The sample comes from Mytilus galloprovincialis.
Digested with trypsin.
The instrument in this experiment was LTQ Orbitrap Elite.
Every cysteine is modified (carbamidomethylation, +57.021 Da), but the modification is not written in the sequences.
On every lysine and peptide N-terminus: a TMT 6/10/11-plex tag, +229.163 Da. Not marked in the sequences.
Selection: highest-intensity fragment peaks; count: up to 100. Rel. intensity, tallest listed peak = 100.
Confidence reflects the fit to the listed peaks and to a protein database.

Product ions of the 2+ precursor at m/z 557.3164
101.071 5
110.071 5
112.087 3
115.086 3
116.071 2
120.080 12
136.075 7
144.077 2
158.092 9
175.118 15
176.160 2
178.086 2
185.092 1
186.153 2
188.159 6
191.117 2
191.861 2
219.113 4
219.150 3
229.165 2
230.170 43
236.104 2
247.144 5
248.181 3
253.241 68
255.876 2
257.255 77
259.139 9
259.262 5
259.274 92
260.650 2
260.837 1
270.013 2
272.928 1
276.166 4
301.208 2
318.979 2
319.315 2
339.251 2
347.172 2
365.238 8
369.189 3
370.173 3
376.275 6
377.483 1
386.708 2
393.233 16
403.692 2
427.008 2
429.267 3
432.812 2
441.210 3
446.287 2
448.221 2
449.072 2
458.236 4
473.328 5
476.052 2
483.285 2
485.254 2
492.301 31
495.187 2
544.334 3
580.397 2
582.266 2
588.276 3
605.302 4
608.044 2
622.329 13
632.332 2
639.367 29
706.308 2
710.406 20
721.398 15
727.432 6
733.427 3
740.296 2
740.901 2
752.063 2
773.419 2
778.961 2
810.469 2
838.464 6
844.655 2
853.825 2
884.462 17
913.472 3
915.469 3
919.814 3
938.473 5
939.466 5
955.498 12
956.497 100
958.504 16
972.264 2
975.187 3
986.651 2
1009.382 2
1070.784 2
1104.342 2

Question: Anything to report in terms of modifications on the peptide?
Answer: No.

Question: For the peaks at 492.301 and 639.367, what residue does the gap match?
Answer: It works out to 147.066, which fits phenylalanine (F) (residue mass 147.068).

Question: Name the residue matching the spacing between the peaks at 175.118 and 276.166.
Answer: The distance between the peaks is 101.048, which fits the residue mass of threonine (T), 101.048.

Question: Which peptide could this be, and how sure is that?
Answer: {"YVFAQTR": "very strong, 99%"}

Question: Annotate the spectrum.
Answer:
ion	m/z
y1	175.118
y2	276.166
y5	622.329
y6	721.398
b1	393.233
b2	492.301
b3	639.367
b4	710.406
b5	838.464
y1-NH3	158.092
y2-NH3	259.139
y4-NH3	458.236
y5-NH3	605.302
a1	365.238
a5	810.469
internal FAQ	347.172
internal FAQT	448.221
immonium Q	101.071
immonium R-NH3	112.087
immonium F	120.080
immonium Y	136.075
intact tag	230.170

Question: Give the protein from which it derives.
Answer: LKD-rich protein-1 (A0A0K0YB29), residues 68 to 74.

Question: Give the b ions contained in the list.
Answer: b1, b2, b3, b4 and b5.

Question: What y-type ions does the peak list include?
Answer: y1, y2, y5 and y6.

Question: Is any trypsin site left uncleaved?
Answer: No missed cleavages.